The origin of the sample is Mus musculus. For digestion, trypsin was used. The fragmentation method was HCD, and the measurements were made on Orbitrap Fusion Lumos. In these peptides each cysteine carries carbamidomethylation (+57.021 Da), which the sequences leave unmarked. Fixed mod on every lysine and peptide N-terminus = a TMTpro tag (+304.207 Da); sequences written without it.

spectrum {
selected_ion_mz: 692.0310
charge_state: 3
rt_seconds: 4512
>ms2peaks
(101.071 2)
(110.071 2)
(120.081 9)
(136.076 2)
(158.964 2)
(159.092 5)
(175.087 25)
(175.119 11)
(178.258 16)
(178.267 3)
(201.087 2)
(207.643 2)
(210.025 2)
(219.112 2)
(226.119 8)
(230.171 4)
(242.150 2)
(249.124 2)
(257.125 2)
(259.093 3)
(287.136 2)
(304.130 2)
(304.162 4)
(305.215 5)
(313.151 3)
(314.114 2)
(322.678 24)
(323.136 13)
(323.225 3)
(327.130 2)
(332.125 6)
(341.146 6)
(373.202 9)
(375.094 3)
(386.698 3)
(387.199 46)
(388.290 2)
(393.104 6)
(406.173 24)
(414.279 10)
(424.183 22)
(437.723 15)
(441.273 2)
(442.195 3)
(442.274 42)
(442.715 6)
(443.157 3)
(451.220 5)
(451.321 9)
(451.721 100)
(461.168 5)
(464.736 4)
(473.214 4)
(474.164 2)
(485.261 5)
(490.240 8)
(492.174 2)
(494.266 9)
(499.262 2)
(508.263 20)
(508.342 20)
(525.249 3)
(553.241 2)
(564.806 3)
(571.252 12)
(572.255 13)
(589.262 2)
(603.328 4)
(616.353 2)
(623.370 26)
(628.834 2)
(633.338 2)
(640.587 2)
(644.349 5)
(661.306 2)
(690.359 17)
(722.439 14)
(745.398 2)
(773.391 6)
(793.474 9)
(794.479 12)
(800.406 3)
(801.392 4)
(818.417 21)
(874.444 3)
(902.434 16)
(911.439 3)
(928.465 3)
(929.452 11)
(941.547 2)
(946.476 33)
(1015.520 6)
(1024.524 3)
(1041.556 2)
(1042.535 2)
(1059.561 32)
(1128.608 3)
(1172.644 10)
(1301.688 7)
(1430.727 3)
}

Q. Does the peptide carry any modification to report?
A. Yes, the peptide has oxidation on W2.

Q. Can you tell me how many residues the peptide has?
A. 13 residues long.

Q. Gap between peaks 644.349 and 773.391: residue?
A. For a gap of 129.042, the match is glutamate (E), with residue mass 129.043.

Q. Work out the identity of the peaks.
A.
175.119: y1+
304.162: y2+
490.240: y3+
603.328: y4+
690.359: y5+
818.417: y6+
946.476: y7+
1059.561: y8+
1172.644: y9+
1301.688: y10+
1430.727: y11+
442.274: b1+
644.349: b2+
322.678: b2++
773.391: b3+
387.199: b3++
902.434: b4+
451.721: b4++
1015.520: b5+
508.263: b5++
1128.608: b6+
564.806: b6++
628.834: b7++
287.136: y2-NH3+
473.214: y3-NH3+
800.406: y6-H2O+
801.392: y6-NH3+
928.465: y7-H2O+
929.452: y7-NH3+
464.736: y7-H2O++
1041.556: y8-H2O+
1042.535: y8-NH3+
442.715: b4-H2O++
499.262: b5-H2O++
414.279: a1+
616.353: a2+
745.398: a3+
874.444: a4+
242.150: LQ internal
257.125: QQ internal
259.093: EE internal
304.130: W[Oxidation]E-CO internal
314.114: W[Oxidation]E-H2O internal
332.125: W[Oxidation]E internal
443.157: W[Oxidation]EE-H2O internal
461.168: W[Oxidation]EE internal
485.261: EEIL internal
101.071: Imm-Q
110.071: Imm-H
159.092: Imm-W
305.215: intact tag

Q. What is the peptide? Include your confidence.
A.
#1 HW[Oxidation]EEILQQSLWER	0.90

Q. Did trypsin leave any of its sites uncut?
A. No missed cleavages.

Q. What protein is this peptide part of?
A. Dynamin-like GTPase OPA1, mitochondrial (Opa1, P58281), residues 615 to 627 (shared; other genes: 1).

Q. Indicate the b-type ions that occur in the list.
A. b1, b2, b3, b4, b5, b6 and b7.

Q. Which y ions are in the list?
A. y1, y2, y3, y4, y5, y6, y7, y8, y9, y10 and y11.